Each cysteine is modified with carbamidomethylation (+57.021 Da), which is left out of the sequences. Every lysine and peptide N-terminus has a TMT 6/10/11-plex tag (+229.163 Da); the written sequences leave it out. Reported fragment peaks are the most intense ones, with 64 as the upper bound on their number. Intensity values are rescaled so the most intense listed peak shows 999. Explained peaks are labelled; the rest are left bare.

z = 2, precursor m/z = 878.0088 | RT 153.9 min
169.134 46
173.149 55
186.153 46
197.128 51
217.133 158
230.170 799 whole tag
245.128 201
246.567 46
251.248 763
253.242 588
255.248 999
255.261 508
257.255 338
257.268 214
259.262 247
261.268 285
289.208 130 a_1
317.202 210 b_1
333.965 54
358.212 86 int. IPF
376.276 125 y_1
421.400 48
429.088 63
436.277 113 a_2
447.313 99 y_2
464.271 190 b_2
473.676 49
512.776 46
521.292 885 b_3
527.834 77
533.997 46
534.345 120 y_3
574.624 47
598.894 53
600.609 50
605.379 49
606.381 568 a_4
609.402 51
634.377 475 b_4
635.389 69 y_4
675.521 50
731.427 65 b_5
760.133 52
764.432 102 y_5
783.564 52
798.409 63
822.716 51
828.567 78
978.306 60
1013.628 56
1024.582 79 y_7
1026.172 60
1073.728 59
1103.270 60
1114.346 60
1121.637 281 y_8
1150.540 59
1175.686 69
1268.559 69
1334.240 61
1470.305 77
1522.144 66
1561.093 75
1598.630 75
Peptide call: SFGIPFIETSAK
ID confidence: 0.99
Modified residues: only the fixed ones
Theoretical neutral mass: 1754.0020 Da
Precursor mass error: +0.6 ppm
Explained intensity: 41%
Precursor neutral mass: 1754.003 Da

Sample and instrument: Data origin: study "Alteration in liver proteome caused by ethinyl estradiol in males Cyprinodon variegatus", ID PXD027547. Taxon: Cyprinodon variegatus. The sample: run type: fraction series; material: liver; sex: male; TMT mix: 5 ethinyl estradiol 100 ng/L pools and 5 solvent control (DMSO) pools; time: 7 days exposure. Digestion protease: trypsin. Run on LTQ Orbitrap Elite.